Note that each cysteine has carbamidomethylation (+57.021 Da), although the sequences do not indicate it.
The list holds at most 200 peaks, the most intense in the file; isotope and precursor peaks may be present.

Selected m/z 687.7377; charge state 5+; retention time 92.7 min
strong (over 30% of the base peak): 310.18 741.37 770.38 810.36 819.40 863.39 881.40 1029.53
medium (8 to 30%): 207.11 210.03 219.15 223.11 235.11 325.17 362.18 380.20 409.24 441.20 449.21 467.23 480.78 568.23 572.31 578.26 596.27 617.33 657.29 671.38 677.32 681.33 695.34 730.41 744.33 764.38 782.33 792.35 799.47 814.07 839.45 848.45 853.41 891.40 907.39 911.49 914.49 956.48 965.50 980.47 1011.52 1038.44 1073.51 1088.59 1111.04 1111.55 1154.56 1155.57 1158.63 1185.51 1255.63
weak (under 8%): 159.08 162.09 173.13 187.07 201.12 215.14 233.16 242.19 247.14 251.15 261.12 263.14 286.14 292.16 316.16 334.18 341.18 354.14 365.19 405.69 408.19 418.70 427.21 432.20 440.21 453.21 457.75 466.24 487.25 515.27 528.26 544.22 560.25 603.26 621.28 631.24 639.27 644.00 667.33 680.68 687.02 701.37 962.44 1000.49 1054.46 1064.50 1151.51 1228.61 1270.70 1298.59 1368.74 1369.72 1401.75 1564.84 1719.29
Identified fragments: y2 (310.18); y3 (409.24); y4 (572.31); y5 (671.38); y6 (799.47); y7 (914.49); y7++ (457.75); y8 (1029.53); y8++ (515.27); y10 (1270.70); y11 (1401.75); y11++ (701.37); y13++ (839.45); y17++ (1111.04); y18++ (1154.56); b3 (380.20); b4 (467.23); b5 (596.27); b6 (695.34); b7 (810.36); b7++ (405.69); b8 (881.40); b8++ (441.20); b9 (980.47); y2-H2O (292.16); y8-H2O (1011.52); y15-NH3++ (956.48); b3-H2O (362.18); b4-H2O (449.21); b5-H2O (578.26); b6-H2O (677.32); b7-H2O (792.35); b8-H2O (863.39); b8-H2O++ (432.20); a2 (215.14); a8 (853.41); DA-CO internal (159.08); DA internal (187.07); FS-CO internal (207.11); VF-CO internal (219.15); FS internal (235.11); IK internal (242.19); VF internal (247.14); LH internal (251.15); VY internal (263.14); VDA internal (286.14); VFS-H2O internal (316.16); VFS internal (334.18); HSE internal (354.14); NHL internal (365.19); LYM internal (408.19); HSEV internal (453.21); KDDK internal (487.25); NHLY internal (528.26); YENH internal (544.22); y17++ iso1 (1111.55)
Rank 1: ELHSEVDAVFSYENHLYMIKDDKVYVYK - almost certain, 99%
Modified residues: none
Elemental formula: C158H232N36O48S
Error: -0.6 ppm
Backbone bonds with an ion: 19 of 27
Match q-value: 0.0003
Protein match: Hemopexin (hpxa, A0A1S3PQV6)
Residues: 304-331
Precursor neutral mass: 3433.652 Da
Stretches of unproven order: E1-H3, Y12-H15, L16-Y17, I19-K20, Y27-K28

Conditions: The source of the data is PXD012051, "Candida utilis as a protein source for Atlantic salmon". The material is from Salmo salar. Recorded for this sample: material: blood plasma. Proteins were digested with trypsin. Acquired on Q Exactive.